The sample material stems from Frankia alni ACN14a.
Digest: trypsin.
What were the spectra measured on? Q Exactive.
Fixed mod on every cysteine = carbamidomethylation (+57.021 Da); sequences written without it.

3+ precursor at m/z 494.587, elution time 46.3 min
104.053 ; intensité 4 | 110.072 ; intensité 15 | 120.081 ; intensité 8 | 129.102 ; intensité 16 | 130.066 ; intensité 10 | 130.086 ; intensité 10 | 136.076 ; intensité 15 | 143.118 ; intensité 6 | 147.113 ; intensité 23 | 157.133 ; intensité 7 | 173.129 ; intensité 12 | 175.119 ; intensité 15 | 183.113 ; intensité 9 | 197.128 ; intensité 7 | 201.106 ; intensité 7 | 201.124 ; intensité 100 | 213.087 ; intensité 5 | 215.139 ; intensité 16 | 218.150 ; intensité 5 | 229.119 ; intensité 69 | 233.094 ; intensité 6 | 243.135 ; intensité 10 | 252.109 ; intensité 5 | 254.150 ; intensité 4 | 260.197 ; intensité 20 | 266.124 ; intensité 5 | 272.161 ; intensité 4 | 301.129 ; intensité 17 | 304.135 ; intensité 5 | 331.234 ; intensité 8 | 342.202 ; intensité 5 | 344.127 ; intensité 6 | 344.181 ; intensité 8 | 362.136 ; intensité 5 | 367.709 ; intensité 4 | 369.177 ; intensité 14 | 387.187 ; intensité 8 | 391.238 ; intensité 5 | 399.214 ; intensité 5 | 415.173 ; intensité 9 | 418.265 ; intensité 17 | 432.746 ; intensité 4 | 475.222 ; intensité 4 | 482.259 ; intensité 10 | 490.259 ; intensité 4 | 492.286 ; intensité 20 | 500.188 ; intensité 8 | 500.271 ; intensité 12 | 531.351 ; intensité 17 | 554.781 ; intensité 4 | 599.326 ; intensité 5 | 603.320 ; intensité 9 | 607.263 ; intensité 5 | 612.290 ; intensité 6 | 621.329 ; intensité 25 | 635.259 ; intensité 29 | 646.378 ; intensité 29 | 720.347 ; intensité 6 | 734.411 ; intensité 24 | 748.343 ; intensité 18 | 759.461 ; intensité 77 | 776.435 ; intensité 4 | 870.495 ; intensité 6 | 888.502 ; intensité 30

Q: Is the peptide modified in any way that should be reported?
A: Nope.

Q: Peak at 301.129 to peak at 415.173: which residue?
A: Difference 114.044, in line with asparagine (N) (residue mass 114.043).

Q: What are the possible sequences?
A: {"YHNYGILETMIK": 0.99}

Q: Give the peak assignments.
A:
- y1, 147.113
- y2, 260.197
- y3, 391.238
- y4, 492.286
- y5, 621.329
- y6, 734.411
- y6^2, 367.709
- b2, 301.129
- b3, 415.173
- b5, 635.259
- b6, 748.343
- y1-18, 129.102
- y1-17, 130.086
- y5-18, 603.320
- a5, 607.263
- a6, 720.347
- internal-ETM-18, 344.127
- internal-LET, 344.181
- internal-ETM, 362.136
- internal-LETM, 475.222
- M immonium, 104.053
- H immonium, 110.072
- Y immonium, 136.076

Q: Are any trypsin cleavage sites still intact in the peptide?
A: Zero.

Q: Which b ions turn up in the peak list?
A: b2, b3, b5 and b6.

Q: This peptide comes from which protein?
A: Monooxygenase (FRAAL2518, Q0RMT2), residues 268 to 279.